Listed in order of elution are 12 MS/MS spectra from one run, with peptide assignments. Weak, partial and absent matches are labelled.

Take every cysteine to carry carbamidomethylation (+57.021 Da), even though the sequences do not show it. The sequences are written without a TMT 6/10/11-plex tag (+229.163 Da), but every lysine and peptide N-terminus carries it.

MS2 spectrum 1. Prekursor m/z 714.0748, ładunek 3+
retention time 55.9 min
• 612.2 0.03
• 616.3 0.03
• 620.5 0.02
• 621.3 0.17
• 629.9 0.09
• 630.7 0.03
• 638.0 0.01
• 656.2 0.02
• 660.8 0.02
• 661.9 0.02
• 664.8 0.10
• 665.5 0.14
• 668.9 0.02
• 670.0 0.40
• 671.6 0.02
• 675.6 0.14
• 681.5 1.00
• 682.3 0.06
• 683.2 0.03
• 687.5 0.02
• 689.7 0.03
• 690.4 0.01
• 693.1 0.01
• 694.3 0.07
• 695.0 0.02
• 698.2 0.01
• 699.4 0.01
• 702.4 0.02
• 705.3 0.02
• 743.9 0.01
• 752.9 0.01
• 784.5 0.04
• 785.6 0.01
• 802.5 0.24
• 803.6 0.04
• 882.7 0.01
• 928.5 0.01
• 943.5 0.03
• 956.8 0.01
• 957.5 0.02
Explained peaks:
- 621.3: b7-H3PO4++
- 670.0: b7++
- 681.5: precursor-H3PO4+++
- 687.5: y4-H2O
- 784.5: y5-H2O
- 785.6: y5-H2O M+1
- 802.5: y5
- 803.6: y5 M+1
Hits:
1. RS(ph)SIIKDPSNQK (0.55)
2. RSS(ph)IIKDPSNQK (0.35)
Same sequence; the site is what is uncertain.
Taxon: Mus musculus

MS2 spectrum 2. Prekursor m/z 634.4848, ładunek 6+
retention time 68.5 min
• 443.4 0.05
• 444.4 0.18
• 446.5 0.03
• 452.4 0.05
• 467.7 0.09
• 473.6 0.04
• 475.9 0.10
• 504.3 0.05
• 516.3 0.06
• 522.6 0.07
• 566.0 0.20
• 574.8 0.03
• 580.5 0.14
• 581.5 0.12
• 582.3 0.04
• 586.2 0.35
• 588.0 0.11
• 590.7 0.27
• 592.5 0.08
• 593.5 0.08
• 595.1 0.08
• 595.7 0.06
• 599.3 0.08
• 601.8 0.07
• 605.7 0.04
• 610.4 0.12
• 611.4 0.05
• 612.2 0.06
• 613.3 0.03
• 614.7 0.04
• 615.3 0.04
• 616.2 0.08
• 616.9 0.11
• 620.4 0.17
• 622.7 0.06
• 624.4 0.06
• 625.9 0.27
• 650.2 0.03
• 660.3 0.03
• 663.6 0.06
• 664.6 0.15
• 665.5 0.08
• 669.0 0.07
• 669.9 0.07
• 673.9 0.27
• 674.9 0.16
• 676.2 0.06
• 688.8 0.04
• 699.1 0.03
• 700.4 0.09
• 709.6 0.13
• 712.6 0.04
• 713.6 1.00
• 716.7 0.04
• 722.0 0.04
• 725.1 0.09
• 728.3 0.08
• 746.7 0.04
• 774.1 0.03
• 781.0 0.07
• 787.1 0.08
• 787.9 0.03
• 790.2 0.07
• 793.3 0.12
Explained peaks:
- 444.4: y6++
- 504.3: y2
- 566.0: y8++
- 580.5: b7-H3PO4++
- 664.6: b9-H3PO4++
- 700.4: b2
- 709.6: y11++
- 713.6: b9++
Hits:
1. KLSSSES(ph)PAPDTGSSAASGEADTSRPGTQQK (0.40)
2. KLSSSESPAPDTGSSAAS(ph)GEADTSRPGTQQK (0.10)
3. KLSS(ph)SESPAPDTGSSAASGEADTSRPGTQQK (0.10)
4. KLSSSESPAPDTGSS(ph)AASGEADTSRPGTQQK (0.10)
Same sequence; the site is what is uncertain.

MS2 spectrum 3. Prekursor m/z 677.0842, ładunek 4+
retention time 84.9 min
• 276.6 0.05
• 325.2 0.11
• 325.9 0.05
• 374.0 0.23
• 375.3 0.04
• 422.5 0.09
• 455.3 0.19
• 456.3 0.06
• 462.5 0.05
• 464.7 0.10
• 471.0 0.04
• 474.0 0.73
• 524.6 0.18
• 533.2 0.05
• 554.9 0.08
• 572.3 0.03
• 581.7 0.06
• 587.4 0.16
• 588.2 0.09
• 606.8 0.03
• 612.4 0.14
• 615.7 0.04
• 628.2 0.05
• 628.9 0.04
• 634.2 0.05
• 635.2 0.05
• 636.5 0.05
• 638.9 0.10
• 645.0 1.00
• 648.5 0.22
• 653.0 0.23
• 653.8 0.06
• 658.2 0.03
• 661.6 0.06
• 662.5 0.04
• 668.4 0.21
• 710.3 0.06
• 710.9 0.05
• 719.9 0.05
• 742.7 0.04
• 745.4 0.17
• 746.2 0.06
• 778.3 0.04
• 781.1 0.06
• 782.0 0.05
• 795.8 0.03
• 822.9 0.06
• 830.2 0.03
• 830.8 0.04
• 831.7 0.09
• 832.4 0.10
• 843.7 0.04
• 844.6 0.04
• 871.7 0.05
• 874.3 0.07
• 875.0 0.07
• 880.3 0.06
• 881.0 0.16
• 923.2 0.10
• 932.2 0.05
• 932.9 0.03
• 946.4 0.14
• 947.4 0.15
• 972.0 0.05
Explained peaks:
- 375.3: y3
- 422.5: b6++
- 455.3: b2
- 456.3: b2 M+1
- 474.0: y10++
- 533.2: y5
- 634.2: y6
- 653.0: precursor-H3PO4++++
- 745.4: b14-H3PO4++
- 781.1: b15-H3PO4++
- 831.7: b16-H3PO4++
- 832.4: y9-NH3
- 946.4: y10
Hits:
1. PQPPPPPPS(ph)AASPGATPGSATASAER (0.90)
Residues whose order the peaks leave open: P1-Q2, P7-T16, P17-A20, A22-S23, A24-R26

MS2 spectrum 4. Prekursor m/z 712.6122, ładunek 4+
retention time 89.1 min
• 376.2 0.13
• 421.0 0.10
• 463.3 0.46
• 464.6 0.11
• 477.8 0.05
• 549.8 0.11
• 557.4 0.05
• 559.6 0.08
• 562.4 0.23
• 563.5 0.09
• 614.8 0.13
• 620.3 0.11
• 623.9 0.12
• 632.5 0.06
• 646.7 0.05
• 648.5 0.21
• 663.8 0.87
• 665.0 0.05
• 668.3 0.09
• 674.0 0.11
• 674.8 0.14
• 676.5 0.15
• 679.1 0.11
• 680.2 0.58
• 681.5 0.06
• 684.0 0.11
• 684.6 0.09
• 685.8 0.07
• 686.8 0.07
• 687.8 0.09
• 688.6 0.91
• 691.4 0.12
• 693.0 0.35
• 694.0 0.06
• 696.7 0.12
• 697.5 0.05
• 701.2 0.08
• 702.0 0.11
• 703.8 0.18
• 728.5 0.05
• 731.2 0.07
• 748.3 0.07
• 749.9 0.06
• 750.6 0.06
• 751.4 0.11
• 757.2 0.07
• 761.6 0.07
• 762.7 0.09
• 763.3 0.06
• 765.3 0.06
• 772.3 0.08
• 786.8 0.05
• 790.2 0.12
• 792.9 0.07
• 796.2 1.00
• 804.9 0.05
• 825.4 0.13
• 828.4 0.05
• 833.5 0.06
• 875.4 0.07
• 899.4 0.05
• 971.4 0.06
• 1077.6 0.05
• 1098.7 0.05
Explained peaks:
- 376.2: y1
- 463.3: y2
- 562.4: y3
- 563.5: y3 M+1
- 632.5: y7++
- 663.8: b10++
- 676.5: y4
- 684.6: y14+++
- 728.5: b11++
- 761.6: y9++
- 792.9: b12++
- 875.4: y11++
Hits:
1. QSNAS(ph)SDVEVEEKETNVSK (0.40)
2. QSNASS(ph)DVEVEEKETNVSK (0.40)
3. QS(ph)NASSDVEVEEKETNVSK (0.20)
Same sequence; the site is what is uncertain.
Taxon: Mus musculus

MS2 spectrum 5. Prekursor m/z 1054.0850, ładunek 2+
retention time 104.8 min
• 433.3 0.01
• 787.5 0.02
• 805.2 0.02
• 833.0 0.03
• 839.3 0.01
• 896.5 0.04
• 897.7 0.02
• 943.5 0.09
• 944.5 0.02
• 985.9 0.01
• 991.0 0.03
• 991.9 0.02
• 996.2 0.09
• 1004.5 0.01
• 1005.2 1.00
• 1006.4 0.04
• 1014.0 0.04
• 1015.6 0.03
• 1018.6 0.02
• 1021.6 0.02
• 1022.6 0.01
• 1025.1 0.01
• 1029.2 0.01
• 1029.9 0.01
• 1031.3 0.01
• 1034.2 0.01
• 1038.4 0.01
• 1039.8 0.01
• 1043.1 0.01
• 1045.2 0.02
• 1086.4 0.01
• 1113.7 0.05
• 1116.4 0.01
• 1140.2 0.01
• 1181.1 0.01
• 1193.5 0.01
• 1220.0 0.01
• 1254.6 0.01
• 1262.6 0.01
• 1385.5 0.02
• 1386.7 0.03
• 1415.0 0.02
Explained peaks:
- 896.5: b6-H3PO4
- 1005.2: precursor-H3PO4++
- 1045.2: precursor-H2O++
- 1113.7: y8
Hits:
1. DVINRS(ph)PTQLQLGK (0.85)
Taxon: Mus musculus
Residues whose order the peaks leave open: D1-S6, P7-K14

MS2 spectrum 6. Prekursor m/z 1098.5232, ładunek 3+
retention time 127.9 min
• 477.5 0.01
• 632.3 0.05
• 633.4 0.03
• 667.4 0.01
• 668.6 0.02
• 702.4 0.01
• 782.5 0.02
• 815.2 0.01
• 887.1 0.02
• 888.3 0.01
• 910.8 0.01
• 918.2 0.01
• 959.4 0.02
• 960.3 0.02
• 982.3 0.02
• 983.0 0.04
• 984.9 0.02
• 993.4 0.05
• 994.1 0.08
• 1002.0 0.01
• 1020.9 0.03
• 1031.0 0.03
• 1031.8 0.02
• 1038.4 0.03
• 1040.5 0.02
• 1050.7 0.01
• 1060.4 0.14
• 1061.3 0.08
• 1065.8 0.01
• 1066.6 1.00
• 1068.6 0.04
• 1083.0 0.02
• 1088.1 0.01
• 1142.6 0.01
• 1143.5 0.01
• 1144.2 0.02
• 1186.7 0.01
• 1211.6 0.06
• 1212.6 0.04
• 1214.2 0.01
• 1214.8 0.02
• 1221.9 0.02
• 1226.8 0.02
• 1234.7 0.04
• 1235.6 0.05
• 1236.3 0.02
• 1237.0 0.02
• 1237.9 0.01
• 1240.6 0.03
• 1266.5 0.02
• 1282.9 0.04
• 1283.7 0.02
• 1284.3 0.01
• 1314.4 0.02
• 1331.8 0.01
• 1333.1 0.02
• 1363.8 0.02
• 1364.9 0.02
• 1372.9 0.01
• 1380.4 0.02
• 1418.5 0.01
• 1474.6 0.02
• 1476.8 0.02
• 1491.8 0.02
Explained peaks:
- 632.3: b4
- 633.4: b4 M+1
- 782.5: y5
- 1038.4: y7
- 1211.6: b11-H3PO4
- 1212.6: b11-H3PO4 M+1
- 1234.7: y9
- 1282.9: y22-H3PO4++
- 1314.4: b22++
- 1363.8: y10
- 1364.9: y10 M+1
Hits:
1. TEGDSPAAALS(ph)PQMHQEPVQQDFSGK (0.85)
Taxon: Mus musculus
Residues whose order the peaks leave open: T1-D4, S5-Q16, P18-V19, F23-K26

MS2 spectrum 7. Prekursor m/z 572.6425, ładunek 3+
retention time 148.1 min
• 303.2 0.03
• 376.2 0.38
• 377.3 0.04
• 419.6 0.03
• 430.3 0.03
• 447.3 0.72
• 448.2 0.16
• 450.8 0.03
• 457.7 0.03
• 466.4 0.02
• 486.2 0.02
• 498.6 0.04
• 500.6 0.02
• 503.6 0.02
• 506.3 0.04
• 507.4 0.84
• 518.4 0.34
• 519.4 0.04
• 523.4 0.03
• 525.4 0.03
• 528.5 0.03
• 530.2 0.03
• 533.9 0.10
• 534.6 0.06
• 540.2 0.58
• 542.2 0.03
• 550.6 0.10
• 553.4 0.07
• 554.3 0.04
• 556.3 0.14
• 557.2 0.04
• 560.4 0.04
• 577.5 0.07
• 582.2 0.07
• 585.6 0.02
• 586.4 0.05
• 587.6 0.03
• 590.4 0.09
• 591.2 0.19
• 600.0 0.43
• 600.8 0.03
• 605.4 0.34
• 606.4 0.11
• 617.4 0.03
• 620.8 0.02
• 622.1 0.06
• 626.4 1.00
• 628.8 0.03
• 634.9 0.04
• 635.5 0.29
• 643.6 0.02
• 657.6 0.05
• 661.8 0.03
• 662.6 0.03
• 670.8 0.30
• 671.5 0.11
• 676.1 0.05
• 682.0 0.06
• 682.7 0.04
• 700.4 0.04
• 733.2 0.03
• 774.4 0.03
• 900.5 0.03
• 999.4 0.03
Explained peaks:
- 376.2: y1
- 377.3: y1 M+1
- 447.3: y2
- 448.2: y2 M+1
- 507.4: b8-H3PO4++
- 518.4: y3
- 519.4: y3 M+1
- 540.2: precursor-H3PO4+++
- 550.6: b9-H3PO4++
- 591.2: b9-H2O++ or b9-NH3++
- 600.0: b9++
- 605.4: y4
- 606.4: y4 M+1
- 626.4: b10-H2O++
- 635.5: b10++
- 670.8: b11++
- 774.4: b5
- 900.5: b7-H3PO4
Hits:
1. SLGTWGS(ph)LSAAK (0.80)
2. SLGT(ph)WGSLSAAK (0.15)
Same sequence; the site is what is uncertain.
Taxon: Mus musculus

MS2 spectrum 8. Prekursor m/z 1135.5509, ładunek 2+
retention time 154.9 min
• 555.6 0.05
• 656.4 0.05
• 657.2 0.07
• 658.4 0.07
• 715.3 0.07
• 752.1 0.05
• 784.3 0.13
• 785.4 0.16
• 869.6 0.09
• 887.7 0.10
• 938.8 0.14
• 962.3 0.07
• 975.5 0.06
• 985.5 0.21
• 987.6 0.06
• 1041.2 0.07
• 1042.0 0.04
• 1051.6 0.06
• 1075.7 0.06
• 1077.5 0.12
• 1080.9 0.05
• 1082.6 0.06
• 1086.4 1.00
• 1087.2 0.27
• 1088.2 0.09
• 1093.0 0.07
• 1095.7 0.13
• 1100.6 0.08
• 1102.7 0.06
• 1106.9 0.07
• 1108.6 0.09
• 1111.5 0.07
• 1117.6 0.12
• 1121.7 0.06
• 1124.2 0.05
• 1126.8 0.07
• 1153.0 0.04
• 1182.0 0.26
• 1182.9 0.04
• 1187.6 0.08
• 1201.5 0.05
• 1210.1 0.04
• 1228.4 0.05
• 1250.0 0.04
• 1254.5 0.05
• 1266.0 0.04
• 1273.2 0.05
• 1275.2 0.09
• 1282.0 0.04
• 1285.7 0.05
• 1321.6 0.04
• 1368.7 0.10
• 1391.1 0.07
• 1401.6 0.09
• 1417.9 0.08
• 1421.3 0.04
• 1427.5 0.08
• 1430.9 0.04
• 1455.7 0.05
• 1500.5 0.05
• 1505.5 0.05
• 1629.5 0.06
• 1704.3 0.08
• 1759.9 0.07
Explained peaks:
- 656.4: y6
- 657.2: b3
- 658.4: b4-H3PO4
- 869.6: b5
- 985.5: y11
- 1051.6: b7-H2O
- 1082.6: y12-H2O
- 1086.4: precursor-H3PO4++
- 1100.6: y12
- 1126.8: precursor-H2O++
- 1187.6: b9-H3PO4
- 1201.5: y13
- 1285.7: b9
- 1401.6: y15
- 1500.5: b12
Hits:
1. S(ph)MEVLSITDAGSGGSPVPTR (0.90)
Taxon: Mus musculus
Residues whose order the peaks leave open: S1-E3, V4-L5, S6-I7, A10-S12, S15-R20

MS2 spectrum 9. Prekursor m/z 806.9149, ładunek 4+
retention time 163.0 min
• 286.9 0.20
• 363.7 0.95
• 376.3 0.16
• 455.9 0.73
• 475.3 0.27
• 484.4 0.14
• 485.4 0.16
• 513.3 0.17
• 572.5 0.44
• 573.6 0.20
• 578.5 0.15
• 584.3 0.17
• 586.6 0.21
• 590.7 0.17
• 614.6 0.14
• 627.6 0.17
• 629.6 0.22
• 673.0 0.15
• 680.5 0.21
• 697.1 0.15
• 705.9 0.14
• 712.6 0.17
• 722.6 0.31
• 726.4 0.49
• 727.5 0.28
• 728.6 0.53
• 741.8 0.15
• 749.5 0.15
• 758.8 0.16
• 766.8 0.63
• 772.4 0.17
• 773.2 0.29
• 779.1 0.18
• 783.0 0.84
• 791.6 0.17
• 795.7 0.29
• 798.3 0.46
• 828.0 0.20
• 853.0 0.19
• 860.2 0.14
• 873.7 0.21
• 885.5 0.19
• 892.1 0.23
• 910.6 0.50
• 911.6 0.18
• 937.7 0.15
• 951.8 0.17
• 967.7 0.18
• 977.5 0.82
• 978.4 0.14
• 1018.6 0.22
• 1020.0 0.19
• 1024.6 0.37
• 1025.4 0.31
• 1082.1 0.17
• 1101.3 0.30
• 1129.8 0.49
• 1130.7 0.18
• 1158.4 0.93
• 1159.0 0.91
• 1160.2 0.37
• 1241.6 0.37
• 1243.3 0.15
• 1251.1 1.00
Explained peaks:
- 286.9: y3++
- 363.7: y5++
- 376.3: y1
- 455.9: y7++
- 475.3: y2
- 484.4: y8++
- 572.5: y3
- 573.6: y3 M+1
- 629.6: y4
- 726.4: y5
- 727.5: y5 M+1
- 795.7: b14++
- 910.6: y7
- 967.7: y8
- 1024.6: y9
- 1101.3: b19++
- 1129.8: b20++
- 1158.4: b21++
Hits:
1. GPRPGSLDYSSGEGLGLT(ph)FGGPSPGPVK (0.60)
2. GPRPGSLDY(ph)SSGEGLGLTFGGPSPGPVK (0.10)
3. GPRPGSLDYSS(ph)GEGLGLTFGGPSPGPVK (0.10)
4. GPRPGS(ph)LDYSSGEGLGLTFGGPSPGPVK (0.10)
Same sequence; the site is what is uncertain.
Taxon: Mus musculus

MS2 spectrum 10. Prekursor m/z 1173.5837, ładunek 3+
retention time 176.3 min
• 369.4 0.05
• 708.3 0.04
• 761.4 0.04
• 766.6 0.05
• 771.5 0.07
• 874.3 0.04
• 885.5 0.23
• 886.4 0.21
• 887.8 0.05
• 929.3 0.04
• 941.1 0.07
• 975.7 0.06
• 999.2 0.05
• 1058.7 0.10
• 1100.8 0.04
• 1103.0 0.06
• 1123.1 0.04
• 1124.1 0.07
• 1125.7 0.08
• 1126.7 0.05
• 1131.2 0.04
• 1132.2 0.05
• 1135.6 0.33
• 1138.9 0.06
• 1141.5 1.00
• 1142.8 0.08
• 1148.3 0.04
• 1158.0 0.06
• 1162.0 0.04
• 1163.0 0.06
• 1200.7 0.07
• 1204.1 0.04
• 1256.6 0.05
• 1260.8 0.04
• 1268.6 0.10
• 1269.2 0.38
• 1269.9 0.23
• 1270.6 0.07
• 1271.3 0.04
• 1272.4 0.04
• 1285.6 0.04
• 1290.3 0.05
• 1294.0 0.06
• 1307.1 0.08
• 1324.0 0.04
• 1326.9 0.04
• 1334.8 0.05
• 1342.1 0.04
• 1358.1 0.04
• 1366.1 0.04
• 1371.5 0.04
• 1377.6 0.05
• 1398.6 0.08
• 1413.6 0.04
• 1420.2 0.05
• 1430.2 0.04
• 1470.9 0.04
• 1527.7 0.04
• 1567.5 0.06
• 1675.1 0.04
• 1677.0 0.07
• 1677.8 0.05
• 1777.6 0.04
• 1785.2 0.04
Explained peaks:
- 771.5: b12++
- 874.3: b15-H3PO4++
- 885.5: b7-H3PO4
- 1268.6: y24++
- 1307.1: b23-H3PO4++
- 1371.5: b25-H3PO4++
- 1675.1: y16
Hits:
1. ELSSAVS(ph)PPNLHSDTPTFSYASLAGPTIPPR (0.25)
2. ELSSAVSPPNLHSDT(ph)PTFSYASLAGPTIPPR (0.10)
3. ELSS(ph)AVSPPNLHSDTPTFSYASLAGPTIPPR (0.05)
4. ELS(ph)SAVSPPNLHSDTPTFSYASLAGPTIPPR (0.05)
Same sequence; the site is what is uncertain.

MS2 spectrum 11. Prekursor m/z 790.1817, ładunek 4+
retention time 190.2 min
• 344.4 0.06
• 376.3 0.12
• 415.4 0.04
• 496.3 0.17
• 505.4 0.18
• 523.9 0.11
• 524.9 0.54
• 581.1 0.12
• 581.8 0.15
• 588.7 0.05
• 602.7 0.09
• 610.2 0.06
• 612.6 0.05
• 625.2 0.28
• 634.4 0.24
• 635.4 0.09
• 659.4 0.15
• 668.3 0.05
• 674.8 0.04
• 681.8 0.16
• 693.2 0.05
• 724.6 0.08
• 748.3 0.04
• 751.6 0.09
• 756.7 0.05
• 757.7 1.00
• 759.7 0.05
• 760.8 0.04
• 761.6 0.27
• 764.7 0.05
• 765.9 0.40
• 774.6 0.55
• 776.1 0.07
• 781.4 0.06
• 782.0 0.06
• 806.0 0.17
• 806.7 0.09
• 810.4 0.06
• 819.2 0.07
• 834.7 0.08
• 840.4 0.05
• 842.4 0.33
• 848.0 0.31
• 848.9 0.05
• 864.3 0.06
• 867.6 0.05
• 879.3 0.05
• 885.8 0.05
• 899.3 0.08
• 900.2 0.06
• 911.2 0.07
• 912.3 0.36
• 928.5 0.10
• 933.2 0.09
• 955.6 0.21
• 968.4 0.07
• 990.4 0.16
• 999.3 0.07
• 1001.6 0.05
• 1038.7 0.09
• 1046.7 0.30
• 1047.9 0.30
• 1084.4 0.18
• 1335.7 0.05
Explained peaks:
- 376.3: y1
- 496.3: y4++
- 505.4: y2
- 524.9: y5++
- 610.2: a3
- 625.2: y7++
- 634.4: y3
- 635.4: y3 M+1
- 681.8: y8++
- 765.9: precursor-H3PO4++++
- 774.6: y10++
- 806.0: b12++
- 834.7: b13++
- 848.0: y11++
- 899.3: b14++
- 912.3: y12++
- 955.6: b15++
- 1038.7: y15-H2O++
- 1046.7: b17-H2O++ or b7-H2O
- 1084.4: b18++
- 1335.7: b10
Hits:
1. QLS(ph)PESLGTLQFGELSLGKEEK (0.90)
2. QLSPES(ph)LGTLQFGELSLGKEEK (0.05)
Same sequence; the site is what is uncertain.
Taxon: Mus musculus
Residues whose order the peaks leave open: Q1-L10, S16-L17

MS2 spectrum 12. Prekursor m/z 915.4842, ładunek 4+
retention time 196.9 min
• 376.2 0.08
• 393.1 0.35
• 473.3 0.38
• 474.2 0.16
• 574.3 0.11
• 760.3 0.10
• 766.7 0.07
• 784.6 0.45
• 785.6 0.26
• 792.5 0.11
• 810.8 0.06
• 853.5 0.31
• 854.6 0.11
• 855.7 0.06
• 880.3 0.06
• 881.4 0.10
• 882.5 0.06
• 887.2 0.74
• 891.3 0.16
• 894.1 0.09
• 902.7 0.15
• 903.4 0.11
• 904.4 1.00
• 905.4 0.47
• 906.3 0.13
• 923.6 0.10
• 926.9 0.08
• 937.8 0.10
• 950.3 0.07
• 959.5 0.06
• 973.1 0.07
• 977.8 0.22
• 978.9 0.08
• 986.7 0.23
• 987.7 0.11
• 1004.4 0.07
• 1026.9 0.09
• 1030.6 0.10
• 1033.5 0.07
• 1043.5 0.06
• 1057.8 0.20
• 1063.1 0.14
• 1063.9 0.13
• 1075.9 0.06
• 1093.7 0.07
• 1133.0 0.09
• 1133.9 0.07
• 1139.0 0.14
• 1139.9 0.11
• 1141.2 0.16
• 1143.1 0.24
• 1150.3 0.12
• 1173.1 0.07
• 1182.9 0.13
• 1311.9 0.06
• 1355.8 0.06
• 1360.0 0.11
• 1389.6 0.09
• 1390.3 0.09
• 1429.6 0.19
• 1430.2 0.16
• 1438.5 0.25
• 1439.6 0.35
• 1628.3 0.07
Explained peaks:
- 376.2: y1
- 393.1: y5++
- 473.3: y2
- 474.2: y2 M+1
- 574.3: y3
- 766.7: y5-H2O
- 784.6: y5
- 785.6: y5 M+1
- 853.5: y14++
- 887.2: y23+++
- 891.3: precursor-H3PO4++++
- 904.4: b6
- 905.4: b6 M+1
- 977.8: b16++
- 986.7: y17-H3PO4++
- 1004.4: y7-H2O
- 1133.0: b19-H2O++
- 1389.6: b25-H3PO4++
- 1429.6: b25-NH3++ or b25-H2O++
- 1438.5: b25++
Hits:
1. GLDFEIPPPSPPLNLHELSGPAEGT(ph)PLTPK (0.35)
2. GLDFEIPPPSPPLNLHELS(ph)GPAEGTPLTPK (0.35)
3. GLDFEIPPPS(ph)PPLNLHELSGPAEGTPLTPK (0.20)
Same sequence; the site is what is uncertain.
Taxon: Mus musculus

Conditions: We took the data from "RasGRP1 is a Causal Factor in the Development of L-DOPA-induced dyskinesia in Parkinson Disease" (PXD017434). Sample from Mus musculus. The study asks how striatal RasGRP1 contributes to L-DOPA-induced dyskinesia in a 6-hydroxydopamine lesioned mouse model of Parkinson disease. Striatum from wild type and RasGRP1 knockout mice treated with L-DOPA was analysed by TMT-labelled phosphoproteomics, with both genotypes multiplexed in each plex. Striatum lysed in RIPA, acetone precipitated, reduced/alkylated, trypsin digested, TMT labelled and pooled; phosphopeptides enriched with Fe-NTA; nanoLC on PepMap C18 (240 min gradient), Orbitrap Fusion SPS-MS3. For digestion, trypsin was used. MS instrument: Orbitrap Fusion | fragmentation: CID. MS2 resolution: low (0.5 m/z tolerance).